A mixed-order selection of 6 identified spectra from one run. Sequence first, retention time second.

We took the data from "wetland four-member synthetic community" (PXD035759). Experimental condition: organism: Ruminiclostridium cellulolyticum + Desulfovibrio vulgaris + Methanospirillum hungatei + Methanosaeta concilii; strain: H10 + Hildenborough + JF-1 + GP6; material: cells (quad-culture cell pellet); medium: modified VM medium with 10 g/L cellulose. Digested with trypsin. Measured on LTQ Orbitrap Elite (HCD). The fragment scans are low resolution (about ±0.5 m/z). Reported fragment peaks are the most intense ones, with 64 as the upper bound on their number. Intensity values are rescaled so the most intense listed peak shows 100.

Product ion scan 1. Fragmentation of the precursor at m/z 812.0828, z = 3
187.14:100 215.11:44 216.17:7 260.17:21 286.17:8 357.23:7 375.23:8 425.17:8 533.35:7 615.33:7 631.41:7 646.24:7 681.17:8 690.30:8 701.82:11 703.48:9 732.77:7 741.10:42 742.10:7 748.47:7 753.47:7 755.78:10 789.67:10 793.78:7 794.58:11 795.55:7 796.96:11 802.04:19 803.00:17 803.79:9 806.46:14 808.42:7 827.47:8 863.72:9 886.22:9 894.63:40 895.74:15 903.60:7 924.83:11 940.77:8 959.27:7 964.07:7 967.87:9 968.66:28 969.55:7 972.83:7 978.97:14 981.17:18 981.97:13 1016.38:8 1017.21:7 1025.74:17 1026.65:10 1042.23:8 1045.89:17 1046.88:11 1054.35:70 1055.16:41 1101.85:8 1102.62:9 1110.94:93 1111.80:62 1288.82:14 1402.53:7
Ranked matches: {"TILGDFGQSLNPNHLHSLDDLK": "almost certain, 99%"}
Marked peaks: 187.14 a(2); 215.11 b(2); 260.17 y(2); 375.23 y(3); 690.30 y(6); 701.82 y(12)++; 741.10 y(20)+++; 802.04 y(14)++; 806.46 precursor-H2O+++; 827.47 y(7); 894.63 y(16)++; 964.07 b(18)-H2O++; 967.87 y(17)++; 1025.74 y(18)++; 1054.35 y(19)++; 1110.94 y(20)++; 1288.82 y(11); 1402.53 y(12)
Eluted at 53.0 min

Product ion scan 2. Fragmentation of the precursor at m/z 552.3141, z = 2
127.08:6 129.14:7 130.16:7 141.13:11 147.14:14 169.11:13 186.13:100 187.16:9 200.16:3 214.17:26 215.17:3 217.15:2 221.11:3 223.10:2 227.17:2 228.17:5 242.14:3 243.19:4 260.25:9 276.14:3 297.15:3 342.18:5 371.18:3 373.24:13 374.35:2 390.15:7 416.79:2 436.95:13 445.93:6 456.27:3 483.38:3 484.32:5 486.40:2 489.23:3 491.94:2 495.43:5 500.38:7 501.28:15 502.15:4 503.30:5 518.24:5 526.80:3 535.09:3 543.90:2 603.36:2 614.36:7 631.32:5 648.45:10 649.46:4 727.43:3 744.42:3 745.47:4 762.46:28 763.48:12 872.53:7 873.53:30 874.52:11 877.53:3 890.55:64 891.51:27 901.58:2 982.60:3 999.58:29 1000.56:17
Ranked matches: {"NVQNFQLLK": "almost certain, 99%"}
Marked peaks: 129.14 y(1)-H2O; 130.16 y(1)-NH3; 147.14 y(1); 186.13 a(2); 214.17 b(2); 243.19 y(2)-NH3; 260.25 y(2); 342.18 b(3); 373.24 y(3); 374.35 y(3) iso1; 445.93 y(7)++; 456.27 b(4); 483.38 y(4)-H2O; 484.32 y(4)-NH3; 495.43 y(8)++; 501.28 y(4); 502.15 y(4) iso1; 603.36 b(5); 631.32 y(5)-NH3; 648.45 y(5); 649.46 y(5) iso1; 744.42 y(6)-H2O; 745.47 y(6)-NH3; 762.46 y(6); 763.48 y(6) iso1; 872.53 y(7)-H2O; 873.53 y(7)-NH3; 874.52 y(7)-NH3 iso1; 890.55 y(7); 891.51 y(7) iso1
Eluted at 31.1 min

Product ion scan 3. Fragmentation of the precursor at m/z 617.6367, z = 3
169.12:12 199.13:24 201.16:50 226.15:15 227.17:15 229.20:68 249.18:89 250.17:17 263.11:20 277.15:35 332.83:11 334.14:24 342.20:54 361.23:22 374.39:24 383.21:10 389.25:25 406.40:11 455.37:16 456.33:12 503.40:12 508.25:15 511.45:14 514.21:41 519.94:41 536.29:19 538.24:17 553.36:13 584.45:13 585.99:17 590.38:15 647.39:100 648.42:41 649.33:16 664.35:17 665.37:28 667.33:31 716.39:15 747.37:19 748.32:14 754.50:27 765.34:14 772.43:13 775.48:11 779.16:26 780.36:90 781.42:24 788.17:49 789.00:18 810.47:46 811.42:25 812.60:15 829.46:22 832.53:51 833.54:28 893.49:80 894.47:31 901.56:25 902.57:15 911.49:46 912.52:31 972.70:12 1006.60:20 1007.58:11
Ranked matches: {"YLPAGYFQTYGSEQVK": "almost certain, 99%"}
Marked peaks: 229.20 y(2)-NH3; 249.18 a(2); 277.15 b(2); 503.40 y(4); 590.38 y(5); 647.39 y(6); 648.42 y(6) iso1; 665.37 b(6); 788.17 y(14)++; 810.47 y(7); 811.42 y(7) iso1; 911.49 y(8); 912.52 y(8) iso1
Eluted at 39.2 min

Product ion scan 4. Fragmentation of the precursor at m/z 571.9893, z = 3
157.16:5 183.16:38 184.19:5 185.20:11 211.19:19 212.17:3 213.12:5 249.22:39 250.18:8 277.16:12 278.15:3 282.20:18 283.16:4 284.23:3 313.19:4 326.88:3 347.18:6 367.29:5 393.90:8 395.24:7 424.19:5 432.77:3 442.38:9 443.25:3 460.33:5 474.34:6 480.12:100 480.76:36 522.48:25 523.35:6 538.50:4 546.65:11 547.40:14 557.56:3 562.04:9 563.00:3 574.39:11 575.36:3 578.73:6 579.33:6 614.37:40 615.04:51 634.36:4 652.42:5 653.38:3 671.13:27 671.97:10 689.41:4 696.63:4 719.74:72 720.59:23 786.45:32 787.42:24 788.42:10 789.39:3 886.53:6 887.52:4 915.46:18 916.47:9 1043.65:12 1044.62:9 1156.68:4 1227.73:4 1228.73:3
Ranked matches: {"YLPIAIKEPDNLTAR": "almost certain, 99%"}
Marked peaks: 157.16 y(1)-H2O; 249.22 a(2); 277.16 b(2); 347.18 y(3); 393.90 y(7)++; 442.38 y(4)-H2O; 460.33 y(4); 480.12 y(13)+++; 522.48 y(9)++; 562.04 b(10)-H2O++; 574.39 y(5); 575.36 y(5) iso1; 614.37 y(11)++; 671.13 y(12)++; 689.41 y(6); 719.74 y(13)++; 786.45 y(7); 915.46 y(8); 916.47 y(8) iso1; 1043.65 y(9); 1044.62 y(9) iso1; 1156.68 y(10); 1227.73 y(11); 1228.73 y(11) iso1
Eluted at 37.0 min

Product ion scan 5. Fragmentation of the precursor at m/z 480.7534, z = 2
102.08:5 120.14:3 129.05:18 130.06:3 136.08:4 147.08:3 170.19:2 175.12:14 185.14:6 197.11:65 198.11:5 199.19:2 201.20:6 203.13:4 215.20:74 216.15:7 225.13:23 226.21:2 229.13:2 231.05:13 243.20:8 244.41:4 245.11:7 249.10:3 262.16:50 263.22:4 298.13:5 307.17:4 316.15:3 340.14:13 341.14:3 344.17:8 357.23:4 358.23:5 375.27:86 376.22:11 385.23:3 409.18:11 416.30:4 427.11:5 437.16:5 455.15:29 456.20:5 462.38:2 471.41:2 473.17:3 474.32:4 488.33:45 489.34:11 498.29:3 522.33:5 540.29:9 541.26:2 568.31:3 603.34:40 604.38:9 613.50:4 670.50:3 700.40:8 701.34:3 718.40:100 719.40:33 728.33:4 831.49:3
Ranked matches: {"EIDDIISR": "almost certain, 99%"}
Marked peaks: 102.08 a(1); 175.12 y(1); 215.20 a(2); 225.13 b(2)-H2O; 243.20 b(2); 245.11 y(2)-NH3; 262.16 y(2); 340.14 b(3)-H2O; 357.23 y(3)-H2O; 375.27 y(3); 376.22 y(3) iso1; 455.15 b(4)-H2O; 456.20 b(4)-H2O iso1; 473.17 b(4); 488.33 y(4); 489.34 y(4) iso1; 568.31 b(5)-H2O; 603.34 y(5); 604.38 y(5) iso1; 700.40 y(6)-H2O; 718.40 y(6); 719.40 y(6) iso1; 831.49 y(7)
Eluted at 25.7 min

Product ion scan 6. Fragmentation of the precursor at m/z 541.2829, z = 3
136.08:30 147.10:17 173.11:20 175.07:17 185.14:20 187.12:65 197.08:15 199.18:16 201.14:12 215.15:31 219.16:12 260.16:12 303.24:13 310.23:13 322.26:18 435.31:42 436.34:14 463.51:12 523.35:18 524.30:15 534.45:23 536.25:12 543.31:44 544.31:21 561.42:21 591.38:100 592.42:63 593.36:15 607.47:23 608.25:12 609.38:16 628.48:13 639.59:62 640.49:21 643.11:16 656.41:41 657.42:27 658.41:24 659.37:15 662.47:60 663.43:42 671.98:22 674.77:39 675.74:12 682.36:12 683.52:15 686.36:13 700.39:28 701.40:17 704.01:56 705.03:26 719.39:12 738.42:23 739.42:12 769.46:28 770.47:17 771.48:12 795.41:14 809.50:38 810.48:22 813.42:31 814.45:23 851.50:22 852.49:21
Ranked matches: {"GGAGGEEAALFAGVLFR": "almost certain, 99%"}
Marked peaks: 175.07 y(1); 215.15 b(6)++ or a(4); 322.26 y(2); 435.31 y(3); 436.34 y(3) iso1; 534.45 y(4); 591.38 y(5); 662.47 y(6); 700.39 b(9); 701.40 b(9) iso1; 795.41 b(10)-H2O; 809.50 y(7); 810.48 y(7) iso1; 813.42 b(10)
Eluted at 51.7 min